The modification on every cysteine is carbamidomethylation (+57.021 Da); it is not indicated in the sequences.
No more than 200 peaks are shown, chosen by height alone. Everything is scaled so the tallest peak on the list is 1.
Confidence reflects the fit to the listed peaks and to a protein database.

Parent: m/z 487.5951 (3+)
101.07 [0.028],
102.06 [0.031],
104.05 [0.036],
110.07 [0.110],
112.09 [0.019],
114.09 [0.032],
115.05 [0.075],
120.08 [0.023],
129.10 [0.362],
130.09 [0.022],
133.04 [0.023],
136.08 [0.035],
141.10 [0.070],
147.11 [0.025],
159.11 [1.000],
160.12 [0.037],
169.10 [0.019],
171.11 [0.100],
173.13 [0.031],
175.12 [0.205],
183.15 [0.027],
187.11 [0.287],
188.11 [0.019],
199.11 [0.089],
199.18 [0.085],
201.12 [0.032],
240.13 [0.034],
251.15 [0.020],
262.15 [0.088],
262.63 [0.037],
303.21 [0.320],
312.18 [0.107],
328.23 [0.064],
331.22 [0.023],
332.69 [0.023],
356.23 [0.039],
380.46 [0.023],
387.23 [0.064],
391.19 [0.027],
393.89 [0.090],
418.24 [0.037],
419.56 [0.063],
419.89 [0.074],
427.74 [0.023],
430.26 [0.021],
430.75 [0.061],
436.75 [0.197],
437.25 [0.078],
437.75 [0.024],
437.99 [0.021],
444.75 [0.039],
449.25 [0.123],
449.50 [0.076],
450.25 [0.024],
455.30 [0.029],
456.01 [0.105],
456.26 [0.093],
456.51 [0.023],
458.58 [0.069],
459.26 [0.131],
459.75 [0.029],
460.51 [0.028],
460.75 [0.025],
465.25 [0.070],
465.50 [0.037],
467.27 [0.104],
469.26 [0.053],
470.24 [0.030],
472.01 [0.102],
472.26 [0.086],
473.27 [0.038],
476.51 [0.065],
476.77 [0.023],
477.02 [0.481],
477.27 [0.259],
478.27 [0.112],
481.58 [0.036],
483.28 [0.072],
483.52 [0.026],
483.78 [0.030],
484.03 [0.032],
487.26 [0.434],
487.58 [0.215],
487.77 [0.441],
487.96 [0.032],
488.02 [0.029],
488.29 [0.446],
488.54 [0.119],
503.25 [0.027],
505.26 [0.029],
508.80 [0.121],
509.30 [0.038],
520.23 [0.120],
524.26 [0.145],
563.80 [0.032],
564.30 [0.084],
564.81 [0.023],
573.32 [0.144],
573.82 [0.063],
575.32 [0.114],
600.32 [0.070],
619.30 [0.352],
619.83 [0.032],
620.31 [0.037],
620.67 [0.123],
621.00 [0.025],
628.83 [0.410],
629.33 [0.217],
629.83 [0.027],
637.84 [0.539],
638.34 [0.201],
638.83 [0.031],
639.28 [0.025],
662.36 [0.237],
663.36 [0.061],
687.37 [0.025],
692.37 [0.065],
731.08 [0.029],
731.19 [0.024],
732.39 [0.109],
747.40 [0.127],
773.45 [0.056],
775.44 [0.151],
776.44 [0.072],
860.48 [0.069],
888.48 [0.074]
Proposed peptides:
- SVEEKDLK(+114.04)DKR: high, 99%
Modifications: a diglycine remnant of ubiquitin on K8; Formula: C60H105N19O23; Intensity explained: 32%; Bond coverage: 9 of 10; Protein's organism: Mus musculus; Neutral mass: 1459.763 Da; Order taken from the database: L7-K8
Annotation:
imm(E): 102.06
imm(R-NH3): 112.09
a2: 159.11
a2 13C: 160.12
b2-H2O: 169.10
y1: 175.12
b2: 187.11
b2 13C: 188.11
y2: 303.21
y5 2+: 387.23
y3: 418.24
y6 2+: 444.75
y10 3+: 458.58
y7 2+: 508.80
y7 2+ 13C: 509.30
y8 2+: 573.32
y8 2+ 13C: 573.82
y9-H2O 2+: 628.83
y9-H2O 2+ 13C: 629.33
y9-H2O 2+ 13C2: 629.83
y9 2+: 637.84
y9 2+ 13C: 638.34
y10 2+: 687.37
y6: 888.48

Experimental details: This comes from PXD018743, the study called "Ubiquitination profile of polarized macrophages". Origin (species): Mus musculus. The sample: material: macrophages; treatment: lipopolysaccharide; extract: K-ε-GG ubiquitin remnant peptide enrichment. The peptides come from proteins digested with trypsin. Precursors were fragmented using HCD; instrument: Q Exactive.